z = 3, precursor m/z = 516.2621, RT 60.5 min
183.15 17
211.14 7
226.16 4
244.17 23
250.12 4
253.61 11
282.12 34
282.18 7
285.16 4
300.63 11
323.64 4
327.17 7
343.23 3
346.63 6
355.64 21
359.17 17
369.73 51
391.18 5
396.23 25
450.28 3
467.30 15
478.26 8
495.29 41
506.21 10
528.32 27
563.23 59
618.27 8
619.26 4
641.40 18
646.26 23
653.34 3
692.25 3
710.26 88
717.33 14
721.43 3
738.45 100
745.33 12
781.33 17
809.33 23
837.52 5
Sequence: RSM(+15.99)DGM(+15.99)VPIANVPK - high
Modifications: oxidation on M3 and oxidation on M6 | Monoisotopic mass: 1545.7643 Da | Precursor error: +0.1 ppm | Intensity explained: 87% | Bonds covered: 9 of 13 | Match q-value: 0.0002 | Residues the ladder does not order: R1-M3, A10-N11, P13-K14
Matched peaks: 183.15 = internal PI-CO | 211.14 = internal PI | 226.16 = y2-H2O | 244.17 = y2 | 253.61 = b4++ | 282.12 = b5++ | 282.18 = internal PIA | 285.16 = internal ANV | 343.23 = y3 | 346.63 = b6-H2O++ | 355.64 = b6++ | 369.73 = y7++ | 391.18 = b3 | 396.23 = internal PIAN | 495.29 = internal PIANV | 506.21 = b4 | 528.32 = y5 | 563.23 = b5 | 641.40 = y6 | 646.26 = b6-CH4SO | 692.25 = b6-H2O | 710.26 = b6 | 721.43 = y7-NH3 | 738.45 = y7 | 745.33 = b7-CH4SO | 781.33 = a7 | 809.33 = b7 | 837.52 = y8

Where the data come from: Sample conditions: organism: Saccharomyces cerevisiae. Protein digestion was performed with trypsin. Tandem mass spectra were obtained by HCD.